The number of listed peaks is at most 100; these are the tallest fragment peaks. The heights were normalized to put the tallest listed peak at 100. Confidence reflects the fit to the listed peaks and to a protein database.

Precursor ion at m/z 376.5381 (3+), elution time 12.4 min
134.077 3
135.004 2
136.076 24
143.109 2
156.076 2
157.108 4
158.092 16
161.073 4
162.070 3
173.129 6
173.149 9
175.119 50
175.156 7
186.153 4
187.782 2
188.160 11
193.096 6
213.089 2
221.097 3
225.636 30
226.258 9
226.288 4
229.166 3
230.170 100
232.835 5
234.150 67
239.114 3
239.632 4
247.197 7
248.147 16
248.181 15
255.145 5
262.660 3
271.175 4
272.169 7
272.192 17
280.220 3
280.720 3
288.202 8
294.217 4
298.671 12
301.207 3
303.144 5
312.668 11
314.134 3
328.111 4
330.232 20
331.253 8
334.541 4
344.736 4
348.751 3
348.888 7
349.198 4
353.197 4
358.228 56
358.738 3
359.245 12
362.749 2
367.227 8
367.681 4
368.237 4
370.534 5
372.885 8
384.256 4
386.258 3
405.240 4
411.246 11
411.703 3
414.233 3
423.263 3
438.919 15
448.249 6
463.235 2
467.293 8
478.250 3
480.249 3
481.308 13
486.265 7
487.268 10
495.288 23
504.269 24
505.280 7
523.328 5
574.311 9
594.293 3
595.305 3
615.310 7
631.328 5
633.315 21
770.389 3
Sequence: [TMT6plex]-QHEESLR
Probability correct: 0.45
Other candidates: [TMT6plex]-QHEESIR (confidence 0.45)
Mass alone cannot separate the I and L versions.
Observed mass: 1126.592 Da
Assigned peaks for the first candidate: y1-H2O at 157.108 | y1-NH3 at 158.092 | y1 at 175.119 | intact tag at 230.170 | b2-NH3++ at 239.632 | b2++ at 248.147 | y2-NH3 at 271.175 | y2 at 288.202 | b3++ at 312.668 | a1 at 330.232 | b1 at 358.228 | p-H2O+++ at 370.534 | b5-H2O++ at 411.703 | a2 at 467.293 | y4-H2O at 486.265 | b2 at 495.288 | y5-H2O at 615.310 | y5 at 633.315

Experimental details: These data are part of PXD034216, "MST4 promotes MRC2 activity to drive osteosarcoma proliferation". The sample was sourced from Homo sapiens. The sample: strain: SaOS-2; material: osteosarcoma cells; tmt mix: MST4 overexpression and empty vector control, three replicates each. Proteolysis was carried out with trypsin. Spectra were recorded on Orbitrap Fusion using HCD fragmentation.